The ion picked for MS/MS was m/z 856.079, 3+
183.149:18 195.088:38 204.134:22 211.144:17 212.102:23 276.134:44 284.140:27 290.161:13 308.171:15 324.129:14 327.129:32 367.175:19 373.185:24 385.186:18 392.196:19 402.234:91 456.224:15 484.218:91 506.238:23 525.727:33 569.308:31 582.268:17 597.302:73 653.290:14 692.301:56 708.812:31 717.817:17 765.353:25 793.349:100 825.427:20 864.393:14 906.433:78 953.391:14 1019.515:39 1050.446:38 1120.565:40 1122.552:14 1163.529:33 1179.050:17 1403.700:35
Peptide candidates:
  IPNDTAEVHGEPWTIITGENGMGK | fairly confident, 90%
PTMs: none
Protein: AAA+ ATPase domain-containing protein (SPOA0124, Q5LLA2)
Neutral mass: 2565.215 Da
Interpreted peaks: y2 (204.134) | y4 (392.196) | y5 (506.238) | y7 (692.301) | y8 (793.349) | y9 (906.433) | y10 (1019.515) | y11 (1120.565) | y13 (1403.700) | b2 (211.144) | b11 (1163.529) | b11^2+ (582.268) | b14-H2O^2+ (765.353) | a2 (183.149) | internal HG (195.088) | internal PN (212.102) | internal PW (284.140) | internal HGE (324.129) | internal PND (327.129) | internal PWT-H2O (367.175) | internal PWT (385.186)

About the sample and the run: Organisms in this study: Alteromonas macleodii and Ruegeria pomeroyi DSS-3. Recorded for this sample: strain: DSS-3; material: cells; medium: acetate. The protein sample was treated with trypsin for digestion. Which instrument? Orbitrap Fusion.